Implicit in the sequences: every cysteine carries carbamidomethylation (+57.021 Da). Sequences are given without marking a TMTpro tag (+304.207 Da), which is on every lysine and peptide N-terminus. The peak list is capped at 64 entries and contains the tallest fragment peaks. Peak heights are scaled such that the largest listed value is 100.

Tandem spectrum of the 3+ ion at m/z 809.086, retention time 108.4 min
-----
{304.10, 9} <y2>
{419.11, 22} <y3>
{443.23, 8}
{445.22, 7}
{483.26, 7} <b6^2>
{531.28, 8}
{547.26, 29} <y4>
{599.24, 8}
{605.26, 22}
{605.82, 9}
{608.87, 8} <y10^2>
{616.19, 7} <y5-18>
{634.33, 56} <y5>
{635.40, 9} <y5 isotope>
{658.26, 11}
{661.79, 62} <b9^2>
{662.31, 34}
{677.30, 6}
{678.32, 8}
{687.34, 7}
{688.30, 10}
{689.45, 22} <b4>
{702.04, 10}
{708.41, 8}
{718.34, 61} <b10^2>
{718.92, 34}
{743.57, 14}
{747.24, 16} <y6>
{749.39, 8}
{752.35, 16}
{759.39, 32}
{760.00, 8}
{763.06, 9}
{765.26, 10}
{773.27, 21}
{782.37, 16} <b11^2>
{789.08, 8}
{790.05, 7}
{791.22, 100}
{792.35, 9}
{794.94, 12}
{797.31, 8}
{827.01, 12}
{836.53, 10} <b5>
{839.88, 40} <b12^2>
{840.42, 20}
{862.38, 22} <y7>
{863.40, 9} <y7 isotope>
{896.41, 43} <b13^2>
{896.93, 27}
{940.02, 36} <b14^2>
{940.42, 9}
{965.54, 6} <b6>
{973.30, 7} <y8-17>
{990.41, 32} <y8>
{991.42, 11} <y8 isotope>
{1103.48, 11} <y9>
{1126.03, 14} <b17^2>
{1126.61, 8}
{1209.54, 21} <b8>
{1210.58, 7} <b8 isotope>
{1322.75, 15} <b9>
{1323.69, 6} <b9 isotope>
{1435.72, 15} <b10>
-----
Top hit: LATVFEEDLLQDLSQDER
Certainty: near certain
Mods: only the fixed ones
Formula: C99[13C]7H170N24[15N]2O38
Calculated monoisotopic mass: 2424.2345 Da
Backbone bonds with an ion: 13 of 17
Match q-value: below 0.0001
Organism: Streptomyces formicae
Residues the ladder does not order: L1-V4, E7-D8

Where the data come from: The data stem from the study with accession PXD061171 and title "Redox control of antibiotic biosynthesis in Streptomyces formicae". The sample analysed here came from Streptomyces formicae. The proteins had been digested by trypsin. Instrument: Orbitrap Eclipse (fragmentation by CID). Fragment tolerance: 0.5 m/z.